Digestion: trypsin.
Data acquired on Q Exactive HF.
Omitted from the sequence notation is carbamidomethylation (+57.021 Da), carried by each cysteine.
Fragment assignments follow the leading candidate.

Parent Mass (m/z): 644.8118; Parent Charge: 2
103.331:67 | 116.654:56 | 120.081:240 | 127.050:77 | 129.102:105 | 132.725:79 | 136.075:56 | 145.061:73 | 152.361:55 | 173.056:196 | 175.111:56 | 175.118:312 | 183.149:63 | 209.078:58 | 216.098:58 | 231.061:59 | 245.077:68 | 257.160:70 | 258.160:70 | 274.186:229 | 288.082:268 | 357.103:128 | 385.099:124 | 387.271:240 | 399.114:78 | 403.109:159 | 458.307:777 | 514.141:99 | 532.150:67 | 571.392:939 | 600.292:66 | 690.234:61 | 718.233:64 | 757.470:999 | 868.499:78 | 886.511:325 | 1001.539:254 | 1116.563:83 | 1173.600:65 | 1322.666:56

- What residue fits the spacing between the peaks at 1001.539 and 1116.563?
  A gap of 115.024 fits aspartate (D), residue mass 115.027.

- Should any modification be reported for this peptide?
  Yes. Modification entry: deamidation on N1.

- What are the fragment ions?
  y(1): 175.118
y(2): 274.186
y(3): 387.271
y(4): 458.307
y(5): 571.392
y(6): 757.470
y(7): 886.511
y(8): 1001.539
y(9): 1116.563
b(2): 173.056
b(3): 288.082
b(4): 403.109
b(5): 532.150
b(6): 718.233
y(2)-NH3: 257.160
y(7)-H2O: 868.499
b(4)-H2O: 385.099
b(5)-H2O: 514.141
a(2): 145.061
a(6): 690.234
int. DD: 231.061
int. DE: 245.077

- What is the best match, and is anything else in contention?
  1. N(deam)GDDEWLAIVR (0.99)

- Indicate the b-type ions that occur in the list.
  b2, b3, b4, b5 and b6.